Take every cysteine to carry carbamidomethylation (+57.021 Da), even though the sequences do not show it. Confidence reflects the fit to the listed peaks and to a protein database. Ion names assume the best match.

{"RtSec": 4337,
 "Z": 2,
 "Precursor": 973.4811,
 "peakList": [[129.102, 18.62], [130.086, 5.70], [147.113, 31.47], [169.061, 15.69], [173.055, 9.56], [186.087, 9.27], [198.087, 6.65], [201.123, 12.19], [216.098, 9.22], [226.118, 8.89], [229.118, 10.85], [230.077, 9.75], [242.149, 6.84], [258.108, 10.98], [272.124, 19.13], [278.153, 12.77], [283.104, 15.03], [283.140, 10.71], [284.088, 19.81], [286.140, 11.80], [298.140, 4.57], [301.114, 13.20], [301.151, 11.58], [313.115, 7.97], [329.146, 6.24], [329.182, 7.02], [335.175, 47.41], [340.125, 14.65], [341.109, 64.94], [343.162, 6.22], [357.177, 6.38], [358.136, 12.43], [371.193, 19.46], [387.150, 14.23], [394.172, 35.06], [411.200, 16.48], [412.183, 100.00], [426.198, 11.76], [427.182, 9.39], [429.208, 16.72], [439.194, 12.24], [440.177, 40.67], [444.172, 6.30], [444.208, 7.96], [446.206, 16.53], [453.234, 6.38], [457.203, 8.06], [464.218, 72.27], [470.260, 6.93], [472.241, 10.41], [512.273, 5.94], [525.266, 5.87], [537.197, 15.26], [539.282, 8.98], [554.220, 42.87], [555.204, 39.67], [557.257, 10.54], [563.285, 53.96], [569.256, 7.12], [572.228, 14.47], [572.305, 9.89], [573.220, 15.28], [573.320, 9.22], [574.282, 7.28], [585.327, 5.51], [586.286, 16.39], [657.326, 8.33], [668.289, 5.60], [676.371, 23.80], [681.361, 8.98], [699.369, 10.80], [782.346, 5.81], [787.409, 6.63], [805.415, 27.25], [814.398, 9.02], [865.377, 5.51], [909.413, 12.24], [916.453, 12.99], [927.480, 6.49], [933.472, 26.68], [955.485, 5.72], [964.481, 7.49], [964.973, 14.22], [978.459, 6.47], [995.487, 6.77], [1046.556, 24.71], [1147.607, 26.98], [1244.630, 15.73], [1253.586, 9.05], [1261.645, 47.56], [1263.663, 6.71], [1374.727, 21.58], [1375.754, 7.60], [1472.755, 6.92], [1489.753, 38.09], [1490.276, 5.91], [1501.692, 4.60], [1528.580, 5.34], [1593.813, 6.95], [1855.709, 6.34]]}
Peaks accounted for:
ion	m/z
y1 +K	147.113
y2 +M	278.153
y3 +G	335.175
y4 +E	464.218
y5 +V	563.285
y6 +I	676.371
y7 +E	805.415
y8 +Q	933.472
y9 +L	1046.556
y10 +T	1147.607
y11 +N	1261.645
y12 +I	1374.727
y13 +D	1489.753
b2 +QG	186.087
b3 +D	301.114
b4 +G	358.136
b5 +V	457.203
b6 +D	572.228
y1-H2O	129.102
y1-NH3	130.086
y4-H2O	446.206
y7-H2O	787.409
b2-NH3	169.061
b3-H2O	283.104
b3-NH3	284.088
b4-H2O	340.125
b4-NH3	341.109
b5-H2O	439.194
b5-NH3	440.177
b6-H2O	554.220
b6-NH3	555.204
b7-NH3	668.289
b10-H2O	995.487
a5	429.208
precursor-H2O^2	964.481
precursor-NH3^2	964.973
internal GD	173.055
internal NT-H2O	198.087
internal DI-CO	201.123
internal NT	216.098
internal DI	229.118
internal GDG	230.077
internal LQ	242.149
internal QE	258.108
internal DGV	272.124
internal VEG	286.140
internal GDGV	329.146
internal INT	329.182
internal DIN	343.162
internal LQE	371.193
internal DGVD	387.150
internal DINT	444.208
internal QEIV	470.260
internal TLQE	472.241
Proposed peptides:
1. QGDGVDINTLQEIVEGMK	99%
Modified residues: none; Monoisotopic mass: 1944.9463 Da; Mass error: +0.7 ppm; Bonds covered: 16 of 17; From protein: Nicotinamide phosphoribosyltransferase (NAMPT, P43490); Organism: Homo sapiens; Observed mass: 1944.948 Da; Residues the ladder does not order: Q1-G2

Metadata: The sample was sourced from Homo sapiens. Experimental condition: clinical group: histologically normal; time: adult; material: monocytes; extract: basic reversed-phase peptide fractionation; method: basic reversed-phase fractionation, LTQ Orbitrap Elite; fraction: 14. The fragments were produced by HCD.